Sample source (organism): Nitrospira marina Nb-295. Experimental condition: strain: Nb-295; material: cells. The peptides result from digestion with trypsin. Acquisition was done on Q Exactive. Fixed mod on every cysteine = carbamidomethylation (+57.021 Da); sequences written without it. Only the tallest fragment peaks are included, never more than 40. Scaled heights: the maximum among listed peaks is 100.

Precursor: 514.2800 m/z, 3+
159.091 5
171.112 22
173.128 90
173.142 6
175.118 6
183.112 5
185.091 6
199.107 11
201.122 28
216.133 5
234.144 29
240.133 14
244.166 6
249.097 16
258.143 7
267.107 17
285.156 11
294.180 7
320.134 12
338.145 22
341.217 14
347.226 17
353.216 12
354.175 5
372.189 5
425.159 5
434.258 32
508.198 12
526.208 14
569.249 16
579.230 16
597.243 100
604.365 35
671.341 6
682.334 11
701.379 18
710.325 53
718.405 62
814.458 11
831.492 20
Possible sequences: {"EHAMGAILNGLSLSK": "90%"}
Modified residues: none | Error: +6.6 ppm | Explained intensity: 91% | Backbone bonds with an ion: 10 of 14 | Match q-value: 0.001 | Measured neutral mass: 1539.818 Da | Order taken from the database: E1-H2, M4-G5, G10-L11, S14-K15
Ion assignments:
171.112 → internal GL
173.128 → internal LS-CO
183.112 → internal LS-H2O
201.122 → internal LS
216.133 → y2-H2O
234.144 → y2
240.133 → internal GLS-H2O
249.097 → b2-H2O
258.143 → internal GLS
267.107 → b2
285.156 → internal LNG
320.134 → b3-H2O
338.145 → b3
341.217 → internal ILN
347.226 → y3
372.189 → internal NGLS
434.258 → y4
508.198 → b5-H2O
526.208 → b5
569.249 → a6
579.230 → b6-H2O
597.243 → b6
604.365 → y6
682.334 → a7
701.379 → y7-NH3
710.325 → b7
718.405 → y7
814.458 → y8-NH3
831.492 → y8